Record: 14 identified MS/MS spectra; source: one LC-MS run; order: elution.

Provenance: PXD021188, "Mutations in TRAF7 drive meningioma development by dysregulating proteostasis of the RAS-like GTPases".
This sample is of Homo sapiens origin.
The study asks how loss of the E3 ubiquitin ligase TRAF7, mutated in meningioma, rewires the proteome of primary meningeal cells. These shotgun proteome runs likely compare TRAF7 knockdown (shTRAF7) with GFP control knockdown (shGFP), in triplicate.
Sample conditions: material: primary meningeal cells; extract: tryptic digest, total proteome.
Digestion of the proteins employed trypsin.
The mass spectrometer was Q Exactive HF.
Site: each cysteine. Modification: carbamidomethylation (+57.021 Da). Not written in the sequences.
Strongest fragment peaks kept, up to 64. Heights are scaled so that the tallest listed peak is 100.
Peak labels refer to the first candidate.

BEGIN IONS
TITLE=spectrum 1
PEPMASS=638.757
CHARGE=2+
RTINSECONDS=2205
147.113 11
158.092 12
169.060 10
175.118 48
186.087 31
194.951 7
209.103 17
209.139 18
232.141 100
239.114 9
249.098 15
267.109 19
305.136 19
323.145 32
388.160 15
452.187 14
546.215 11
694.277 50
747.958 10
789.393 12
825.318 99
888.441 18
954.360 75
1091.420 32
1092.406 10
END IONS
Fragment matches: a(2) (158.092) | b(2)-NH3 (169.060) | y(1) (175.118) | b(2) (186.087) | y(2) (232.141) | internal HE-CO (239.114) | internal HE-H2O (249.098) | internal HE (267.109) | b(3)-H2O (305.136) | b(3) (323.145) | b(4) (452.187) | y(9) 2+ (546.215) | y(6) (694.277) | y(7) (825.318) | y(8) (954.360) | y(9) (1091.420)
Call: GQHEMSEMDGR (99%)
Molecular formula: C48H77N17O20S2
Matched intensity: 83%
Bond coverage: 6 of 10

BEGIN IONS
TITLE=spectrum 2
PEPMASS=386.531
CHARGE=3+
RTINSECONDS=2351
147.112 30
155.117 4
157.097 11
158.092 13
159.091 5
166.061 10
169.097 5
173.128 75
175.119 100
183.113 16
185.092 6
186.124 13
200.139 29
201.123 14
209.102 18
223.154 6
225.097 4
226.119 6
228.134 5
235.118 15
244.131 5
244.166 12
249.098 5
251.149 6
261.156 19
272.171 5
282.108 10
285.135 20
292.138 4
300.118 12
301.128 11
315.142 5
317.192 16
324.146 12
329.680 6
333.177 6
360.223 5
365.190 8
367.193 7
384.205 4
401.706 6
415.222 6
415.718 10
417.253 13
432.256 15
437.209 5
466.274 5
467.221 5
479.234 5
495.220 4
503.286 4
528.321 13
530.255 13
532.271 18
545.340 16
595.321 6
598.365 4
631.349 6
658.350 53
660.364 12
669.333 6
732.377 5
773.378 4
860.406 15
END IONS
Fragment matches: y(1) (147.112) | a(2) (173.128) | b(2)-H2O (183.113) | b(2) (201.123) | internal PSD-H2O (282.108) | internal PSD (300.118) | y(5) 2+ (329.680) | b(4)-H2O (367.193) | y(3) (432.256) | y(8) 2+ (479.234) | y(5) (658.350) | y(6) (773.378) | y(7) (860.406)
Call: SIPSDPEERK (99%)
Molecular formula: C48H80N14O19
Matched intensity: 32%
Bond coverage: 6 of 9

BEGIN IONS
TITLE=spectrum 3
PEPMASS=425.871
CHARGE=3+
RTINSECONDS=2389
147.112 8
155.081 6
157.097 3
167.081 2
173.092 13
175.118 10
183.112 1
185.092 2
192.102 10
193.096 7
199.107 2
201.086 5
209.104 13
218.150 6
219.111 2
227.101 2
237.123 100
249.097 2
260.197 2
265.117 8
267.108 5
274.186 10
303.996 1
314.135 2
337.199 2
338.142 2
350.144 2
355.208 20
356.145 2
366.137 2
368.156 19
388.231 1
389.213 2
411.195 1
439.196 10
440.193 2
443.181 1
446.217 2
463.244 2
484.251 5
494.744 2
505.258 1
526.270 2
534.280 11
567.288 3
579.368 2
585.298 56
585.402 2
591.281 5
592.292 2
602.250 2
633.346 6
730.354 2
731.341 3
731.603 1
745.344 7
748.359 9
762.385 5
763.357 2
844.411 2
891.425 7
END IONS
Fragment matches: y(1) (147.112) | a(2) (173.092) | b(2) (201.086) | y(7) 2+ (446.217) | y(3) (463.244) | y(8) 2+ (494.744) | y(4) (534.280) | y(5) (633.346) | y(6) (762.385) | y(7) (891.425)
Call: AESPEEVACRK (90%)
Molecular formula: C51H86N16O20S
Matched intensity: 14%
Bond coverage: 8 of 10

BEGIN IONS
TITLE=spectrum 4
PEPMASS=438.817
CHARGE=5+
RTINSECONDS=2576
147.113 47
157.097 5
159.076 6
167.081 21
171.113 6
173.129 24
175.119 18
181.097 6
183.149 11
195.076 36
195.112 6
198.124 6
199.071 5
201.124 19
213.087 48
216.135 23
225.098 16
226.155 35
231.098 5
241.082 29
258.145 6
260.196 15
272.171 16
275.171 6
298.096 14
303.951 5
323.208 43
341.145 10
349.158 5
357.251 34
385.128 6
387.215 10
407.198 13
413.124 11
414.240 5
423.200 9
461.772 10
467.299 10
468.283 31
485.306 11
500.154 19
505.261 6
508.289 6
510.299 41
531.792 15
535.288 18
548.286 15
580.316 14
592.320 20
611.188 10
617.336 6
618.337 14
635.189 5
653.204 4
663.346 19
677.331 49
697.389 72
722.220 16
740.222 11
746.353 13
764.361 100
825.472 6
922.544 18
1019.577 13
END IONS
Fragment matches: y(1) (147.113) | a(2) (231.098) | b(2)-H2O (241.082) | y(2) (260.196) | internal KPP (323.208) | internal PDQ (341.145) | y(3) (357.251) | internal CHS (385.128) | internal DCH (413.124) | internal HSPT (423.200) | y(8) 2+ (461.772) | y(4)-H2O (467.299) | y(4)-NH3 (468.283) | y(4) (485.306) | internal DCHS (500.154) | y(9) 2+ (510.299) | internal PPKPD (535.288) | b(5)-H2O (653.204) | internal PPKPDQ (663.346) | y(6) (697.389) | b(6)-H2O (740.222) | y(7) (825.472) | y(8) (922.544) | y(9) (1019.577)
Call: EEDCHSPTSKPPKPDQPLK (90%)
Molecular formula: C93H148N26O33S
Matched intensity: 43%
Bond coverage: 8 of 18

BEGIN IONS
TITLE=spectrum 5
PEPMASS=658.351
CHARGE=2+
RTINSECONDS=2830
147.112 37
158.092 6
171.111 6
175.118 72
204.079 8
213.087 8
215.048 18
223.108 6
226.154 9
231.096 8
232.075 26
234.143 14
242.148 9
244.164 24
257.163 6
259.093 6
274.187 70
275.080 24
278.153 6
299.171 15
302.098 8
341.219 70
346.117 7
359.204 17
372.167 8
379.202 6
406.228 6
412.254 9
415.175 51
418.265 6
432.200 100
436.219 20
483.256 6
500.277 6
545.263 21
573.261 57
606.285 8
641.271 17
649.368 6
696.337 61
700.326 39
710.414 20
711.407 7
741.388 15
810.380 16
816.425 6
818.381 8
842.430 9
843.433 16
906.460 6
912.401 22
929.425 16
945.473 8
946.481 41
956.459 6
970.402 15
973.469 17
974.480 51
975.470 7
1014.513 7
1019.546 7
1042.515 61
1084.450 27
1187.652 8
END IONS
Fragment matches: y(1)-NH3 (158.092) | y(1) (175.118) | y(2)-NH3 (257.163) | y(2) (274.187) | y(4)-NH3 (483.256) | y(4) (500.277) | b(6) (606.285) | y(6) (710.414) | b(8) (816.425) | a(10) (1014.513) | b(10) (1042.515)
Call: TSSSSRPLPEVR (90%)
Molecular formula: C54H94N18O20
Matched intensity: 21%
Bond coverage: 4 of 11

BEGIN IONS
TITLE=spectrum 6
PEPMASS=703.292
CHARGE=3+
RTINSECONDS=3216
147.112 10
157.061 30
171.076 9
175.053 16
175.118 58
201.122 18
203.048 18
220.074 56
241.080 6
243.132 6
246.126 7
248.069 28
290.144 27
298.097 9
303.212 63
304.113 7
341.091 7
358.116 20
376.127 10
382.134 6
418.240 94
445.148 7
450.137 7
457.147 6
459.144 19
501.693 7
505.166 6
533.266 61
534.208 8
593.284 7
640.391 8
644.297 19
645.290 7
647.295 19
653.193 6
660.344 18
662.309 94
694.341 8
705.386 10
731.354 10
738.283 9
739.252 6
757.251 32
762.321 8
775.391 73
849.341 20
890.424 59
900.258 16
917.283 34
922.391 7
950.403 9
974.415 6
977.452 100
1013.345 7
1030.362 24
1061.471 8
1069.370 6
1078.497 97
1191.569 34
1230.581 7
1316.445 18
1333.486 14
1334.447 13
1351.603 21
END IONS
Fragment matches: y(1) (147.112) | a(2) (220.074) | internal LE (243.132) | b(2) (248.069) | internal HC (298.097) | y(2) (303.212) | internal TSD (304.113) | b(3)-H2O (358.116) | b(3) (376.127) | internal EDH (382.134) | y(3) (418.240) | b(7)-H2O 2+ (450.137) | b(7) 2+ (459.144) | b(4) (505.166) | y(4) (533.266) | y(5)-H2O (644.297) | y(5)-NH3 (645.290) | y(5) (662.309) | b(6)-H2O (739.252) | b(6) (757.251) | y(6) (775.391) | y(7) (890.424) | b(7)-NH3 (900.258) | b(7) (917.283) | y(15)-NH3 2+ (922.391) | y(16) 2+ (974.415) | y(8) (977.452) | b(8)-NH3 (1013.345) | b(8) (1030.362) | y(9)-NH3 (1061.471) | y(9) (1078.497) | y(10) (1191.569) | b(11)-NH3 (1316.445) | b(11) (1333.486) | y(11) (1351.603)
Call: CSQEDHCLTSDLEDDRK (99%)
Molecular formula: C81H130N26O36S2
Matched intensity: 74%
Bond coverage: 15 of 16

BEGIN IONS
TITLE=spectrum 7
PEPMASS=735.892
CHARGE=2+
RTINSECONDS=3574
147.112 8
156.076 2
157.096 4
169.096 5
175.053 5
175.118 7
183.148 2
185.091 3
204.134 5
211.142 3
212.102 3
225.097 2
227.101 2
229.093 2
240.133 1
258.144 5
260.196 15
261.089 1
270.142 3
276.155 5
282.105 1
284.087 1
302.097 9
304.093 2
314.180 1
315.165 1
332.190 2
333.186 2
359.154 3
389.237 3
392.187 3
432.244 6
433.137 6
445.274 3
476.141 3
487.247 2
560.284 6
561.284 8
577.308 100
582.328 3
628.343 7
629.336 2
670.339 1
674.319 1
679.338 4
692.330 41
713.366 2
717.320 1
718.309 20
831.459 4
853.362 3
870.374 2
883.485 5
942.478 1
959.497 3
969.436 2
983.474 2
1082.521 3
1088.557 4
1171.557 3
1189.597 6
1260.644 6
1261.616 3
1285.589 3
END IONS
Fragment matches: y(1) (147.112) | a(2) (183.148) | b(2) (211.142) | y(2)-H2O (258.144) | y(2) (276.155) | y(3) (389.237) | y(12)-H2O 2+ (670.339) | y(7) (831.459) | y(8)-NH3 (942.478) | y(8) (959.497) | b(9) (983.474) | y(9) (1088.557) | y(10) (1189.597) | y(11) (1260.644)
Call: IPATEQTNQVIEK (90%)
Molecular formula: C63H107N17O23
Matched intensity: 14%
Bond coverage: 9 of 12

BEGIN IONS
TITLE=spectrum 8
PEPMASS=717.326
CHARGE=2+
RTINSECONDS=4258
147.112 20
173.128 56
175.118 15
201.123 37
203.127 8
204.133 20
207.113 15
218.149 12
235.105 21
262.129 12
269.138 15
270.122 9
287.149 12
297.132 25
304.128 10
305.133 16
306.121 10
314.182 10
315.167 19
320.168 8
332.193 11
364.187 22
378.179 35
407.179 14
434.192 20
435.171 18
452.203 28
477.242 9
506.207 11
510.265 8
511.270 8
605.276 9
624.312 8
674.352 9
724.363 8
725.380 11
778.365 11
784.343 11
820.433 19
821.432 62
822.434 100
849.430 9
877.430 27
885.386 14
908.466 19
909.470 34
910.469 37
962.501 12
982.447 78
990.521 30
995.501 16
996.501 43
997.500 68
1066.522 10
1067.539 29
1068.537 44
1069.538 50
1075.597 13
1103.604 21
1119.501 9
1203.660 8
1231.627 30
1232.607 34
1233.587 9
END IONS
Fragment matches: y(1) (147.112) | y(2)-NH3 (201.123) | y(2) (218.149) | a(2) (287.149) | b(2)-H2O (297.132) | y(3) (378.179) | b(3)-H2O (434.192) | b(3)-NH3 (435.171) | b(3) (452.203) | y(4) (477.242) | internal PTCF (506.207) | internal PTCFV (605.276) | y(5) (624.312) | y(6) (784.343) | y(7) (885.386) | y(8) (982.447) | y(9) (1119.501)
Call: QWHPTCFVCAK (99%)
Molecular formula: C64H92N18O16S2
Matched intensity: 25%
Bond coverage: 9 of 10

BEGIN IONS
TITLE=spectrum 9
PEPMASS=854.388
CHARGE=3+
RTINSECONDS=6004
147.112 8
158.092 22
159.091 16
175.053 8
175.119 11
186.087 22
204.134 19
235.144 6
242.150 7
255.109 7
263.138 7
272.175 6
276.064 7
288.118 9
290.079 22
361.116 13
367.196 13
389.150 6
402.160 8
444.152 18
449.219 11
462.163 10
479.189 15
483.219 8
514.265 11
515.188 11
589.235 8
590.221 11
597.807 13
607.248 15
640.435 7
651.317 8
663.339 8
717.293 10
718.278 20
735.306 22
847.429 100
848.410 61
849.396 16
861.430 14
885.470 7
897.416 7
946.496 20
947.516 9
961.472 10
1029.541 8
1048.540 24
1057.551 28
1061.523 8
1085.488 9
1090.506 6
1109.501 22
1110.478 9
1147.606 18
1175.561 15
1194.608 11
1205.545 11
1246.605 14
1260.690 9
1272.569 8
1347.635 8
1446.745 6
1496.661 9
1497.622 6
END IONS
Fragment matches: y(1) (147.112) | a(2) (158.092) | b(2) (186.087) | y(2) (204.134) | b(3)-H2O (255.109) | internal TAD (288.118) | y(4)-NH3 (462.163) | y(4) (479.189) | y(5)-H2O (589.235) | y(5)-NH3 (590.221) | y(5) (607.248) | y(6)-H2O (717.293) | y(6)-NH3 (718.278) | y(6) (735.306) | y(8) (961.472) | y(9) (1090.506) | y(10) (1205.545)
Call: NASNPLAHYDTTADEILQQCDGK (90%)
Molecular formula: C106H165N31O41S
Matched intensity: 25%
Bond coverage: 9 of 22

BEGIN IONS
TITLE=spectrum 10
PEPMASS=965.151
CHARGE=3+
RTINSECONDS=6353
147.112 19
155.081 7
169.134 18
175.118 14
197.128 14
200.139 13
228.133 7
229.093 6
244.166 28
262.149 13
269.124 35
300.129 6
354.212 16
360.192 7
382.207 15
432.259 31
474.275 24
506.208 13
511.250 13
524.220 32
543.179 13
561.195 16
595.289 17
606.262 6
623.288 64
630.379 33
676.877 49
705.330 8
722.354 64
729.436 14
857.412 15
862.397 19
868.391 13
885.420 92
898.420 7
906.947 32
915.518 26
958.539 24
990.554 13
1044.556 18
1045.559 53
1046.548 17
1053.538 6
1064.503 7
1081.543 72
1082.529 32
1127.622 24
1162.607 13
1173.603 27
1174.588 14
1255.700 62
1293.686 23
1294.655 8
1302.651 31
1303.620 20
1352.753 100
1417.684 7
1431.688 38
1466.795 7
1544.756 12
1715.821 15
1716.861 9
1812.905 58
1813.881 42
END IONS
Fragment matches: y(1) (147.112) | internal PG (155.081) | internal PV-CO (169.134) | internal PV (197.128) | internal NL-CO (200.139) | internal NL (228.133) | b(2) (229.093) | internal PGN (269.124) | b(3) (300.129) | y(3)-NH3 (360.192) | internal PGNL (382.207) | y(4) (474.275) | b(5)-H2O (506.208) | internal PGNLE (511.250) | b(5) (524.220) | a(6) (595.289) | b(6)-NH3 (606.262) | b(6) (623.288) | y(5) (630.379) | b(7)-NH3 (705.330) | b(7) (722.354) | y(6) (729.436) | b(8)-NH3 (868.391) | b(8) (885.420) | y(15)-NH3 2+ (898.420) | y(15) 2+ (906.947) | y(7) (915.518) | y(8) (1044.556) | a(10) (1053.538) | b(10)-NH3 (1064.503) | b(10) (1081.543) | y(9) (1173.603) | y(10) (1302.651) | y(11) (1431.688) | y(12) (1544.756) | y(14) (1715.821) | y(15) (1812.905)
Call: NNASHVVYPVPGNLEEEEWVRPVMK (99%)
Molecular formula: C129H197N35O39S
Matched intensity: 57%
Bond coverage: 18 of 24

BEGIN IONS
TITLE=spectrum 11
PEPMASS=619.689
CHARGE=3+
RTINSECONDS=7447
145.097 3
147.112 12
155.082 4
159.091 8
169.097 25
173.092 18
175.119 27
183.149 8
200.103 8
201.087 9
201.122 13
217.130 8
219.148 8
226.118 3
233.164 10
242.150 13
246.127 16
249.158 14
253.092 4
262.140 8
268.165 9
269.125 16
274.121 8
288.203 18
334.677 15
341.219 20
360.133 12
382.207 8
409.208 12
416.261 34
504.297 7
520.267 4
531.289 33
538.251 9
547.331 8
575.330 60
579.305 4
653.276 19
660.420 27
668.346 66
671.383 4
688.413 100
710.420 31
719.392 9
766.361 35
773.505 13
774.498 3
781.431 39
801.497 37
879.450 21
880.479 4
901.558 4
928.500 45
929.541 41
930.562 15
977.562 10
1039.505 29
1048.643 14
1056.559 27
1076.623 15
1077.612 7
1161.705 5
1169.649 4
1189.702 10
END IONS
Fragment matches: y(1) (175.119) | internal IQ (242.150) | internal HD (253.092) | y(2) (288.203) | y(5) 2+ (334.677) | y(3) (416.261) | b(4) (504.297) | y(8)-NH3 2+ (520.267) | y(4) (531.289) | a(5) (547.331) | b(5) (575.330) | a(6) (660.420) | y(5) (668.346) | b(6)-NH3 (671.383) | b(6) (688.413) | a(7) (773.505) | y(6) (781.431) | b(7) (801.497) | y(7) (928.500) | y(8) (1056.559) | b(9) (1076.623) | y(9) (1169.649) | b(10) (1189.702)
Call: RLAYAIIQFLHDQLR (99%)
Molecular formula: C86H137N25O21
Matched intensity: 54%
Bond coverage: 11 of 14

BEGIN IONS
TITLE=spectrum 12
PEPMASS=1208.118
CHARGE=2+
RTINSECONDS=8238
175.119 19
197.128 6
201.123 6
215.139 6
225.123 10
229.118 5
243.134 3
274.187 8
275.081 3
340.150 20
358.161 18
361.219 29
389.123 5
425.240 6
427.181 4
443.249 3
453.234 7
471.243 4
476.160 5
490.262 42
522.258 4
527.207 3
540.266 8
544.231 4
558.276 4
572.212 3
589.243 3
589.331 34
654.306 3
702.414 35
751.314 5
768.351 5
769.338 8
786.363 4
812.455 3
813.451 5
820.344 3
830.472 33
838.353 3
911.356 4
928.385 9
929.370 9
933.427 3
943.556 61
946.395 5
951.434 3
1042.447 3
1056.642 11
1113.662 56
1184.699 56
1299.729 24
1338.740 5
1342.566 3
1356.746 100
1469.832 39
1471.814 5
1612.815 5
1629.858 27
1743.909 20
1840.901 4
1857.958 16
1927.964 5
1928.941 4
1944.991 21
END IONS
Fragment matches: y(1) (175.119) | internal LS (201.123) | a(2) (215.139) | b(2)-H2O (225.123) | internal LD (229.118) | b(2) (243.134) | y(2) (274.187) | internal NC (275.081) | b(3)-H2O (340.150) | b(3) (358.161) | y(3) (361.219) | internal NNC (389.123) | a(4) (443.249) | b(4)-H2O (453.234) | b(4) (471.243) | y(4) (490.262) | b(5)-H2O (540.266) | b(5) (558.276) | y(5) (589.331) | b(6)-H2O (654.306) | y(6) (702.414) | b(7)-H2O (768.351) | b(7)-NH3 (769.338) | b(7) (786.363) | y(7)-H2O (812.455) | y(7)-NH3 (813.451) | y(7) (830.472) | b(8)-H2O (928.385) | b(8)-NH3 (929.370) | y(8) (943.556) | b(8) (946.395) | b(9)-NH3 (1042.447) | y(9) (1056.642) | y(10) (1113.662) | y(11) (1184.699) | y(12) (1299.729) | y(13)-H2O (1338.740) | b(13)-NH3 (1342.566) | y(13) (1356.746) | y(14) (1469.832) | y(15) (1629.858) | y(16) (1743.909) | y(17) (1857.958) | y(18)-NH3 (1927.964) | y(18) (1944.991)
Call: ELDLSNNCLGDAGILQLVESVR (99%)
Molecular formula: C101H171N29O37S
Matched intensity: 91%
Bond coverage: 20 of 21

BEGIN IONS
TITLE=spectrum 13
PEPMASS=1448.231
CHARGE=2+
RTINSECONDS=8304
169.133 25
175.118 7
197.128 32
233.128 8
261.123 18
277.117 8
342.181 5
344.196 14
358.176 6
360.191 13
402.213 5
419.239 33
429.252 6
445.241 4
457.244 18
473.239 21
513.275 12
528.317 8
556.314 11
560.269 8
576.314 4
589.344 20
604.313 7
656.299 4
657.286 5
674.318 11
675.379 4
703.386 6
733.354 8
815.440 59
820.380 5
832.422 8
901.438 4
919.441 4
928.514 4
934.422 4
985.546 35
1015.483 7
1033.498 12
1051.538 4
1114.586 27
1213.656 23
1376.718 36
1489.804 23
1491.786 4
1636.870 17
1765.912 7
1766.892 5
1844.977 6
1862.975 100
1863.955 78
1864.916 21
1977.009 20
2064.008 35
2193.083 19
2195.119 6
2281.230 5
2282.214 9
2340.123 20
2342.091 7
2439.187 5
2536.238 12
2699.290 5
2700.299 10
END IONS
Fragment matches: a(2) (169.133) | y(1) (175.118) | b(2) (197.128) | internal PY-CO (233.128) | internal PY (261.123) | internal FE (277.117) | b(3)-H2O (342.181) | internal PVF (344.196) | internal PYP (358.176) | b(3) (360.191) | y(3)-NH3 (402.213) | y(3) (419.239) | a(4) (429.252) | b(4) (457.244) | internal PVFE (473.239) | a(5) (528.317) | b(5) (556.314) | internal PVFES (560.269) | y(5) (589.344) | internal PYPVF (604.313) | internal PVFESN (674.318) | b(6) (703.386) | internal PYPVFE (733.354) | y(7) (815.440) | b(7) (832.422) | b(8)-H2O (901.438) | y(9) (985.546) | b(9)-H2O (1015.483) | b(9) (1033.498) | y(10) (1114.586) | y(11) (1213.656) | y(12) (1376.718) | y(13) (1489.804) | y(14) (1636.870) | y(15) (1765.912) | y(16) (1862.975) | y(17) (1977.009) | y(19) (2193.083)
Call: VPYPVFESNPEFLYVEGLPEGIPFR (99%)
Molecular formula: C140H199N29O38
Matched intensity: 71%
Bond coverage: 19 of 24

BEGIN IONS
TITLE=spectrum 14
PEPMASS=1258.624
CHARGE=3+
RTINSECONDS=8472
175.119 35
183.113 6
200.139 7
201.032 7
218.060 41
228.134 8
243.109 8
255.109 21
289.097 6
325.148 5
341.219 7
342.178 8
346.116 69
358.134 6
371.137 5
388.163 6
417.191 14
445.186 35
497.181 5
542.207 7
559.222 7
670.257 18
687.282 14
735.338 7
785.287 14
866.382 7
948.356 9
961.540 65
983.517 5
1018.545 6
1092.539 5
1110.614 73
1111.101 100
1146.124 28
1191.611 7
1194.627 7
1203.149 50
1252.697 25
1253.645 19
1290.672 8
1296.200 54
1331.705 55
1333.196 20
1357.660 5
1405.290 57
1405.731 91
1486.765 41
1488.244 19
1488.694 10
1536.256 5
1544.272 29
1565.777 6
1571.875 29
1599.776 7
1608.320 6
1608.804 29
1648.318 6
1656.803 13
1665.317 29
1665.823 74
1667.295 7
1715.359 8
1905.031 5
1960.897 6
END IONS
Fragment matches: y(1) (175.119) | internal QV-CO (200.139) | b(2) (218.060) | internal QV (228.134) | internal NQ (243.109) | internal CQ (289.097) | internal QVN (342.178) | b(3) (346.116) | internal NQD (358.134) | internal CQV (388.163) | a(4) (417.191) | b(4) (445.186) | b(5)-NH3 (542.207) | b(5) (559.222) | b(6)-NH3 (670.257) | b(6) (687.282) | y(6) (735.338) | b(7)-NH3 (785.287) | y(7) (866.382) | b(8)-NH3 (948.356) | y(17) 2+ (961.540) | y(18) 2+ (1018.545) | y(9) (1092.539) | y(20) 2+ (1110.614) | y(21) 2+ (1146.124) | y(10) (1191.611) | y(22)-NH3 2+ (1194.627) | y(22) 2+ (1203.149) | y(23) 2+ (1252.697) | y(11) (1290.672) | y(24) 2+ (1296.200) | y(25) 2+ (1331.705) | y(27) 2+ (1486.765) | y(28) 2+ (1544.272) | y(14) (1571.875) | y(29)-NH3 2+ (1599.776) | y(29) 2+ (1608.320) | y(30)-NH3 2+ (1656.803) | y(30) 2+ (1665.317) | y(30) 2+ isotope (1665.823) | y(17)-NH3 (1905.031)
Call: GCQVNQDYFASVNAPSNPPRPAIVVLLMSMVNER (99%)
Molecular formula: C163H261N47O50S3
Matched intensity: 68%
Bond coverage: 21 of 33